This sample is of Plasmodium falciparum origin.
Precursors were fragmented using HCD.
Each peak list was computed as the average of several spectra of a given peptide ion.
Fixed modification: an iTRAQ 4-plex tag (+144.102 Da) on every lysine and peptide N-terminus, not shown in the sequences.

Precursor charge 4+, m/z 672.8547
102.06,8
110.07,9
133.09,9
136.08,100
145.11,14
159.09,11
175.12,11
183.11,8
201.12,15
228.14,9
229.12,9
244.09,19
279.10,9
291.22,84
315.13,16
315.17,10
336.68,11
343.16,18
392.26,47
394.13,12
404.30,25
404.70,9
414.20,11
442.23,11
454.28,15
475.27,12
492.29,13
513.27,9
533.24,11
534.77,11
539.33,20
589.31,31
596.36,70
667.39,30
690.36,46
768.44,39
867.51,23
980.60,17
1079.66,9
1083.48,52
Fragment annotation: Imm-Y = 136.08; y1 = 291.22; y4 = 596.36; b9 = 1083.48; y2 = 392.26; b6 = 690.36; y6 = 768.44; b5 = 589.31; y5 = 667.39; y7 = 867.51; y3 = 539.33; internal GAD = 244.09; internal GADV = 343.16; y8 = 980.60; internal AGAD = 315.13; internal VT = 201.12; cleaved tag = 145.11; internal YDD = 394.13; b4 = 475.27; internal DL = 229.12; internal YD = 279.10; y9 = 1079.66; internal VT-H2O = 183.11
Ranked matches: {"VSGSNTYDDLAGADVVIVTAGFTK": "confident"}
Modified residues: only the fixed ones | Elemental formula: C113[13C]6H190N28[15N]2O40 | Explained intensity: 78% | Bond coverage: 13 of 23